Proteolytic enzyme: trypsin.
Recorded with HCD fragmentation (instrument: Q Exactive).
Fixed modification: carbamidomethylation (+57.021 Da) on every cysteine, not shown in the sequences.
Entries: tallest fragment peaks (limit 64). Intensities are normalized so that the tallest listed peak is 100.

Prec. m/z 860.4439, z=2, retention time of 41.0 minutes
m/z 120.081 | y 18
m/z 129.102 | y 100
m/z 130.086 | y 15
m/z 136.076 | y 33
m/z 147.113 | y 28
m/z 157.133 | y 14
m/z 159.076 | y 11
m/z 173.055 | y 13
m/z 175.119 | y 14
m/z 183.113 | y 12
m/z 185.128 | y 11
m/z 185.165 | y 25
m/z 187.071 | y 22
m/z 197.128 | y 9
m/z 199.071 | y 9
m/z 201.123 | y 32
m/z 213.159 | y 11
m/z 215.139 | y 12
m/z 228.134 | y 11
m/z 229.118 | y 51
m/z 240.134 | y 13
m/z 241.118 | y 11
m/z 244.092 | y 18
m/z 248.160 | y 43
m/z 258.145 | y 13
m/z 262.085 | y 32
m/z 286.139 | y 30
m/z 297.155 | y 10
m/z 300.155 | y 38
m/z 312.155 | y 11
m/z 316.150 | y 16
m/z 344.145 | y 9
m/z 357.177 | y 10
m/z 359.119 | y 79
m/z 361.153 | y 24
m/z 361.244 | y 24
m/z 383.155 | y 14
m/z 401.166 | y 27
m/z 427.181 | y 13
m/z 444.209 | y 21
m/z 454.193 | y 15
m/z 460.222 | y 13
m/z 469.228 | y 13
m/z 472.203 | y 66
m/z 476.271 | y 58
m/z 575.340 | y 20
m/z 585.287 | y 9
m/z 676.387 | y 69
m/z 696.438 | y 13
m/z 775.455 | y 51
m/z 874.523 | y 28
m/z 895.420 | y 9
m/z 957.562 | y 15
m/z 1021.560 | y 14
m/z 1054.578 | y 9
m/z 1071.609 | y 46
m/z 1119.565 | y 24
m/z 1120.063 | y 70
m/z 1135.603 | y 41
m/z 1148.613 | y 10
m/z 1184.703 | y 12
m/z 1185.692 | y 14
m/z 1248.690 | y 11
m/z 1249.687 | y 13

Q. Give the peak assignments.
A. 129.102 [y(1)-H2O] | 676.387 [y(6)] | 472.203 [b(5)] | 476.271 [y(4)] | 775.455 [y(7)] | 1071.609 [y(10)-CH4SO] | 248.160 [y(2)] | 1135.603 [y(10)] | 300.155 [int(IDA)] | 286.139 [b(3)] | 147.113 [y(1)] | 874.523 [y(8)] | 401.166 [b(4)] | 361.244 [y(3)] | 361.153 [int(NM[Oxidation]V)] | 444.209 [a(5)] | 575.340 [y(5)] | 316.150 [int(TVD)] | 454.193 [b(5)-H2O] | 130.086 [y(1)-NH3] | 957.562 [y(9)-CH4SO] | 383.155 [b(4)-H2O] | 1021.560 [y(9)] | 1249.687 [y(11) M+1] | 460.222 [int(NM[Oxidation]VV)] | 258.145 [a(3)] | 173.055 [b(2)] | 1248.690 [y(11)] | 344.145 [int(DID)] | 585.287 [b(6)]

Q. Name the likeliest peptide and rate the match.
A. GDIDAINM[Oxidation]VVTVDLTK, 99%

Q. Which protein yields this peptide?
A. Aminomethyltransferase (gcvT, B5Y9D5, Coprothermobacter proteolyticus), residues 60 to 75.